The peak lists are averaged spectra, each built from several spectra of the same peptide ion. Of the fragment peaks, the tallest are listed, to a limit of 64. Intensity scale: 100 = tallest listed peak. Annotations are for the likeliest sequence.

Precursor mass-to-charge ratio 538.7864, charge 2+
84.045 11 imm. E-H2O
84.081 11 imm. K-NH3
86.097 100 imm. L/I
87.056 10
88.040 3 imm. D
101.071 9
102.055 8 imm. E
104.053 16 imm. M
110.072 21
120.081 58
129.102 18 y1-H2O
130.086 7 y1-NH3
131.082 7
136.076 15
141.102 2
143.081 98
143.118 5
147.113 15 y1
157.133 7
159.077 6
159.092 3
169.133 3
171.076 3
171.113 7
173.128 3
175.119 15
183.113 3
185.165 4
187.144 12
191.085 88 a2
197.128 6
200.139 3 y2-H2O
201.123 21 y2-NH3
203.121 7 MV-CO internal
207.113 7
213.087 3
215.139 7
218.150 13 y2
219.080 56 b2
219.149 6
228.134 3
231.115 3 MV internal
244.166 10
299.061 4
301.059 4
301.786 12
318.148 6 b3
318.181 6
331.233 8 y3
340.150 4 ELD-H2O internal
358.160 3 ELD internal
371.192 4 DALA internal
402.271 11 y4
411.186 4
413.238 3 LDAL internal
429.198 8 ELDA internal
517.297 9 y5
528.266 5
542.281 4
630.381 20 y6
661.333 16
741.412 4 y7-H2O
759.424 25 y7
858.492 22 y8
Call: SMVELDALAK - 99%
Molecular formula: C46H81N11O16S; Monoisotopic mass: 1075.5583 Da; Matched intensity: 57%; Cleavages seen: 8 of 9; Species: Escherichia coli; Residues whose order the peaks leave open: S1-M2

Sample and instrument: The material is from Escherichia coli. Precursor fragmentation: HCD.